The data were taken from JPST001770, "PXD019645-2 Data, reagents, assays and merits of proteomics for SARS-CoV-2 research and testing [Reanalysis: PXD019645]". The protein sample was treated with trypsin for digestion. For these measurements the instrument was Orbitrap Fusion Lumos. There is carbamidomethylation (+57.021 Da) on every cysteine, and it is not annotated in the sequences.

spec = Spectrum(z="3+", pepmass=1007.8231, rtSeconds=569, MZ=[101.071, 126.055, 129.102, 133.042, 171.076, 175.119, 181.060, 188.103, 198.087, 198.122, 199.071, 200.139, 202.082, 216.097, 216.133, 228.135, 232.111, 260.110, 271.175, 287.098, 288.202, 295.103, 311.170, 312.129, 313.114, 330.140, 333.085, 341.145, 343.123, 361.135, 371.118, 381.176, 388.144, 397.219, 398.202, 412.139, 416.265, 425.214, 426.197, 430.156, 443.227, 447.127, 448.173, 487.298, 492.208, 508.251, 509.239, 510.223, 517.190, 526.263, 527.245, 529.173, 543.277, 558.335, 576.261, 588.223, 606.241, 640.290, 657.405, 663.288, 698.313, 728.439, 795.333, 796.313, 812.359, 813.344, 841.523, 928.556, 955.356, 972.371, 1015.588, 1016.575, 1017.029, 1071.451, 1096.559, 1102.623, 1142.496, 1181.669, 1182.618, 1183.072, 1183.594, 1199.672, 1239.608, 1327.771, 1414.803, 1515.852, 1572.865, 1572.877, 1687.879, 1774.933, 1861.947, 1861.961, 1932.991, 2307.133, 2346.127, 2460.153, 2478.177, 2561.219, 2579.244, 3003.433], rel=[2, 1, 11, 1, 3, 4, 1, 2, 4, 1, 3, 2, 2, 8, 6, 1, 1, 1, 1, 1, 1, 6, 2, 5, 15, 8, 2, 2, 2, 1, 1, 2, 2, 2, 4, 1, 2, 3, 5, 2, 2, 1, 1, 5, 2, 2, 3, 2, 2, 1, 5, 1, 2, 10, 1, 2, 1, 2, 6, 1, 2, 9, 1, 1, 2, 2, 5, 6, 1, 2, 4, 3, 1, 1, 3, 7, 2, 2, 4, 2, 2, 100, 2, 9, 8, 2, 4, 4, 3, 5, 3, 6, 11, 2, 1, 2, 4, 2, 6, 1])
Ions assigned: 175.119 -> y1+, 288.202 -> y2+, 416.265 -> y3+, 487.298 -> y4+, 558.335 -> y5+, 657.405 -> y6+, 728.439 -> y7+, 841.523 -> y8+, 928.556 -> y9+, 1015.588 -> y10+, 1102.623 -> y11+, 1199.672 -> y12+, 1327.771 -> y13+, 1414.803 -> y14+, 1515.852 -> y15+, 1572.865 -> y16+, 1687.879 -> y17+, 1774.933 -> y18+, 1861.961 -> y19+, 1932.991 -> y20+, 1096.559 -> y22++, 2307.133 -> y23+, 2478.177 -> y25+, 1239.608 -> y25++, 2579.244 -> y26+, 216.097 -> b2+, 330.140 -> b3+, 443.227 -> b4+, 271.175 -> y2-NH3+, 1181.669 -> y12-H2O+, 2346.127 -> y24-H2O+, 2460.153 -> y25-H2O+, 2561.219 -> y26-H2O+, 198.087 -> b2-H2O+, 199.071 -> b2-NH3+, 312.129 -> b3-H2O+, 313.114 -> b3-NH3+, 425.214 -> b4-H2O+, 426.197 -> b4-NH3+, 526.263 -> b5-H2O+, 527.245 -> b5-NH3+, 698.313 -> b7-NH3+, 812.359 -> b8-H2O+, 813.344 -> b8-NH3+, 972.371 -> b9-H2O+, 1071.451 -> b10-H2O+, 1142.496 -> b11-H2O+, 101.071 -> a1+, 188.103 -> a2+, 198.122 -> SK-H2O internal, 200.139 -> NL-CO internal, 202.082 -> SN internal, 216.133 -> SK internal, 228.135 -> NL internal, 287.098 -> NGD internal, 333.085 -> GDC internal, 361.135 -> ASSD internal, 388.144 -> TNGD internal, 447.127 -> NGDC internal, 543.277 -> PSSSLA internal, 133.042 -> immonium C(cam)
Top candidate: QSNLTNGDCVASSDGTSKPSSSLAVAAQLR
Chance of being right: 99%
Elemental formula: C121H205N39O49S; Precursor error: +0.2 ppm; Neutral mass: 3020.447 Da